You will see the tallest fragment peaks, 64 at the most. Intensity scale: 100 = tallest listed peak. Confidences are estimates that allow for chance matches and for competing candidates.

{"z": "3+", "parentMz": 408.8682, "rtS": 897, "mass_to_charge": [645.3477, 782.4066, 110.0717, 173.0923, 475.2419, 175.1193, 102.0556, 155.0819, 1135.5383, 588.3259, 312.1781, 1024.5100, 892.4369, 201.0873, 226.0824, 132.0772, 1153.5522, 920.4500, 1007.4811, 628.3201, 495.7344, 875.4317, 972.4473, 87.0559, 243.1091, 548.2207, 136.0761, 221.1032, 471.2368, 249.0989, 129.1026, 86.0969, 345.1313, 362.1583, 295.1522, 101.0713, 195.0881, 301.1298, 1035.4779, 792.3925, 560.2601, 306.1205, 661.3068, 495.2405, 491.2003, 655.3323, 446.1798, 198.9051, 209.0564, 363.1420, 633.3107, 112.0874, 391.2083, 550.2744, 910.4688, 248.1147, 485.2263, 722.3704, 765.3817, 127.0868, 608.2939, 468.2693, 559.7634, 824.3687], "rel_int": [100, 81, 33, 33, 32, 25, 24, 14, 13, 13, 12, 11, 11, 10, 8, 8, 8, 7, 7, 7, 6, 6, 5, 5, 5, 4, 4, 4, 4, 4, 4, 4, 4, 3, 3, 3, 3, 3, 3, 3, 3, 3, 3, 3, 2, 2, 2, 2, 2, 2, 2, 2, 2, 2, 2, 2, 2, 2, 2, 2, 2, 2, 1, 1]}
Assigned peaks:
175.1193 → y1+ +R
312.1781 → y2+ +H
475.2419 → y3+ +Y
588.3259 → y4+ +I
645.3477 → y5+ +G
782.4066 → y6+ +H
910.4688 → y7+ +Q
1024.5100 → y8+ +N
1153.5522 → y9+ +E
201.0873 → b2+ +AE
295.1522 → y2-NH3+
628.3201 → y5-NH3+
765.3817 → y6-NH3+
1007.4811 → y8-NH3+
1135.5383 → y9-H2O+
173.0923 → a2+
195.0881 → int HG
243.1091 → int NQ
301.1298 → int YH
471.2368 → int HGIY
86.0969 → imm L/I
87.0559 → imm N
101.0713 → imm Q
102.0556 → imm E
110.0717 → imm H
112.0874 → imm R-NH3
136.0761 → imm Y
What it could be:
1. AENQHGIYHR (very high, 99%)
Mods: none | Elemental formula: C52H77N19O16 | Matched intensity: 77% | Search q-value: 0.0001 | Measured neutral mass: 1223.583 Da | Order taken from the database: none

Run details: Sample details: organism: Treponema phagedenis; material: cell pellet. Cleavage enzyme: trypsin. Acquisition instrument: Q Exactive.